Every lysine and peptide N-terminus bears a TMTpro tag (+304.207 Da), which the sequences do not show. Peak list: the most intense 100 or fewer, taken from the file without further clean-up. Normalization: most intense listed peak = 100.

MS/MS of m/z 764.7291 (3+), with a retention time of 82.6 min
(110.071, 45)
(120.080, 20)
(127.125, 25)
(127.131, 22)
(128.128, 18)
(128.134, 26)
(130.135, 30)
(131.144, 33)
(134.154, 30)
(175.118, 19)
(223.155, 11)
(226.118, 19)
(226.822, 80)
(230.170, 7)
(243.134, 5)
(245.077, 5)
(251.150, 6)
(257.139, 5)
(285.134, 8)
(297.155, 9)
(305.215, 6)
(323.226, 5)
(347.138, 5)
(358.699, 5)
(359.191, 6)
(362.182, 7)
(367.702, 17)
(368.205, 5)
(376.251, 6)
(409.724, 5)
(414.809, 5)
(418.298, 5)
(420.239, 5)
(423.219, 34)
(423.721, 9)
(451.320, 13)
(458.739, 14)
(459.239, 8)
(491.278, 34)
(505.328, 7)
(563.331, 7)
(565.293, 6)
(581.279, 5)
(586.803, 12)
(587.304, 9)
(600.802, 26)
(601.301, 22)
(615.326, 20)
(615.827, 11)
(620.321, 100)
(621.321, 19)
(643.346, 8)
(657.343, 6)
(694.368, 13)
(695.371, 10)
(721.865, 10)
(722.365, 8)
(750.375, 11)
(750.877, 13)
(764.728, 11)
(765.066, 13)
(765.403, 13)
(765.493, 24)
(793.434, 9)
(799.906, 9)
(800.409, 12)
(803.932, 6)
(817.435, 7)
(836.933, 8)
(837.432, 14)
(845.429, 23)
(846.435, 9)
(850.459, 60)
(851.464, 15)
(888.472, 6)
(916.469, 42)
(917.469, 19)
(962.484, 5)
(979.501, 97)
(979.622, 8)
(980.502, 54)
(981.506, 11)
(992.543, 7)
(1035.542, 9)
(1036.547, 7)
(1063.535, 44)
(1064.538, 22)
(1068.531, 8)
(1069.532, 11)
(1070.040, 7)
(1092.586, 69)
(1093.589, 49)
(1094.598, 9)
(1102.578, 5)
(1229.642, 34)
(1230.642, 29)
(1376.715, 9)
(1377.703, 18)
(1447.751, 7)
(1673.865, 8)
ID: ADEPQAFHIEGVMFQIR - 99%
Precursor error: -1.7 ppm; Bond coverage: 13 of 16; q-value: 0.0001; Observed mass: 2291.165 Da; Residues whose order the peaks leave open: P4-Q5, F14-I16
Assignments: {"110.071": "Imm-H", "120.080": "Imm-F", "127.125": "tag reporter", "127.131": "tag reporter", "128.128": "tag reporter", "128.134": "tag reporter", "130.135": "tag reporter", "131.144": "tag reporter", "134.154": "tag reporter", "175.118": "y1", "223.155": "int. HI-28", "226.118": "int. PQ", "243.134": "int. IE", "245.077": "int. DE", "251.150": "int. HI", "257.139": "int. FH-28", "285.134": "int. FH", "297.155": "int. PQA", "305.215": "tag ion", "376.251": "b1", "491.278": "b2", "563.331": "y4", "581.279": "int. PQAFH", "600.802": "b8(2+)", "601.301": "b8(2+)+i", "615.326": "y10(2+)", "615.827": "y10(2+)+i", "620.321": "b3", "621.321": "b3+i", "657.343": "b9(2+)", "694.368": "y5", "695.371": "y5+i", "721.865": "b10(2+)", "722.365": "b10(2+)+i", "750.375": "b11(2+)", "750.877": "b11(2+)+i", "764.728": "precursor(3+)", "765.066": "precursor(3+)+i", "765.403": "precursor(3+)+2i", "793.434": "y6", "799.906": "b12(2+)", "800.409": "b12(2+)+i", "817.435": "a5", "836.933": "y14(2+)", "837.432": "y14(2+)+i", "845.429": "b5", "846.435": "b5+i", "850.459": "y7", "851.464": "y7+i", "888.472": "a6", "916.469": "b6", "917.469": "b6+i", "962.484": "y8-17", "979.501": "y8", "980.502": "y8+i", "981.506": "y8+2i", "1035.542": "a7", "1036.547": "a7+i", "1063.535": "b7", "1064.538": "b7+i", "1092.586": "y9", "1093.589": "y9+i", "1094.598": "y9+2i", "1229.642": "y10", "1230.642": "y10+i", "1376.715": "y11", "1447.751": "y12"}

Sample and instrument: The proteins underwent trypsin digestion. The measurements were made on Orbitrap Fusion Lumos.